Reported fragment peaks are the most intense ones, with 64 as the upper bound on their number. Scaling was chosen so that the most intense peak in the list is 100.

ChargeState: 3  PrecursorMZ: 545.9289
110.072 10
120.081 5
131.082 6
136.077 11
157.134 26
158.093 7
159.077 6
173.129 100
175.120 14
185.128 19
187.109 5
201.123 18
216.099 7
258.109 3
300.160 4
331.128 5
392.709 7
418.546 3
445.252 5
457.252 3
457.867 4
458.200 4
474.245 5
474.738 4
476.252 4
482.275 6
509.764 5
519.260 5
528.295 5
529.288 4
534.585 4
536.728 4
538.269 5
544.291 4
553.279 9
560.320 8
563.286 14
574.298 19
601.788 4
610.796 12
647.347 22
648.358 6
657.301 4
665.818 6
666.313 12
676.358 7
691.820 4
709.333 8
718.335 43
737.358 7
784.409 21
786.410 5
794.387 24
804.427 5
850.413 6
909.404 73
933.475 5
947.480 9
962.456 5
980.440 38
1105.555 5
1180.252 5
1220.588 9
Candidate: SLSQDSAYHSGIQSR
ID confidence: 99%
Precursor mass error: +0.0 ppm
Intensity explained: 51%
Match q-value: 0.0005
Observed mass: 1634.765 Da
Cleavage: one end was not made by the enzyme
Identified fragments:
H immonium: 110.072
internal SA-CO: 131.082
Y immonium: 136.077
y1-NH3: 158.093
internal SA: 159.077
a2: 173.129
y1: 175.120
b2: 201.123
internal SQ: 216.099
internal SQD: 331.128
y7++: 392.709
y8++: 474.245
y9++: 509.764
y10++: 553.279
y5: 560.320
y11-H2O++: 601.788
y11++: 610.796
y6: 647.347
y12-H2O++: 665.818
y12-NH3++: 666.313
y13-H2O++: 709.333
y13++: 718.335
y7: 784.409
y8: 947.480
y10: 1105.555
y11: 1220.588

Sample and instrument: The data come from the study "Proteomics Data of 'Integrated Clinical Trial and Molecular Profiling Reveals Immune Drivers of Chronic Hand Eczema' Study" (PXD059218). The sample was obtained from Homo sapiens. Sample details: material: skin. Proteolysis was carried out with trypsin. Recorded with HCD fragmentation (instrument: Orbitrap Exploris 480).